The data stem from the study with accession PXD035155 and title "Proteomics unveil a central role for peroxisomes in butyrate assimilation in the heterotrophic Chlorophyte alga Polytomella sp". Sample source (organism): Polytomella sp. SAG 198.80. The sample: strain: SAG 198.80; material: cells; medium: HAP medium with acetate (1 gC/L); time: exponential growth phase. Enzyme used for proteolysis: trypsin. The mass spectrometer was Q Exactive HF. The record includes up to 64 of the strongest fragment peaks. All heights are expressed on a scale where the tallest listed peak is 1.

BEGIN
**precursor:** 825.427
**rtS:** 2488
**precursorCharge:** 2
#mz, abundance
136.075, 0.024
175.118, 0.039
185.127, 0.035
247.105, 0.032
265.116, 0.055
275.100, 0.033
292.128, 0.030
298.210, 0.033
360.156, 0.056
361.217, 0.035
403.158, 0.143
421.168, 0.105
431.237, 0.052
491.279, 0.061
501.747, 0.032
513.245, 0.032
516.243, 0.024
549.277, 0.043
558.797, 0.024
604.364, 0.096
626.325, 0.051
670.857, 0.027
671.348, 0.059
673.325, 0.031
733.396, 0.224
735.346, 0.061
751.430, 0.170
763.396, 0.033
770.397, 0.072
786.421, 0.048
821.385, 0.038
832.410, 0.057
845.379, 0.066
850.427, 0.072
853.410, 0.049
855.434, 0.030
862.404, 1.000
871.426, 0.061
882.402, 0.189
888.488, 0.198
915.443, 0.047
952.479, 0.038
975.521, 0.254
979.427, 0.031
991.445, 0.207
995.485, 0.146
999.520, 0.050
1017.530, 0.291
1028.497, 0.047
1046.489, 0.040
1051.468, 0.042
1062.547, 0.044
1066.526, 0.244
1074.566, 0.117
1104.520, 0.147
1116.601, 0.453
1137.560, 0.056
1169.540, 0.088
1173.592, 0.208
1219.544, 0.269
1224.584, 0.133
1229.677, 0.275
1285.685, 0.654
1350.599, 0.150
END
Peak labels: y5 (491.279), y6 +L (604.364), y7 +F (751.430), y8 +H (888.488), y9 +E (1017.530), y10 +V (1116.601), y10++ (558.797), y11 +I (1229.677), b3 +EYQ (421.168), b8 (1046.489), y9-H2O (999.520), y12-NH3++ (670.857), b2-H2O (275.100), b3-H2O (403.158), b4-H2O (516.243), b7-NH3 (882.402), a2 (265.116), internal VEHF (513.245), immonium Y (136.075)
Proposed peptides:
- EYQIVEHFLGSSLK | 0.99
Mods: none; Chemical formula: C76H116N18O23; Explained intensity: 30%; Source protein: Small ribosomal subunit protein uS5 (PPAR00522_LOCUS13820, A0A7S0V6W1); Residues the ladder does not order: E1-Q3, G10-K14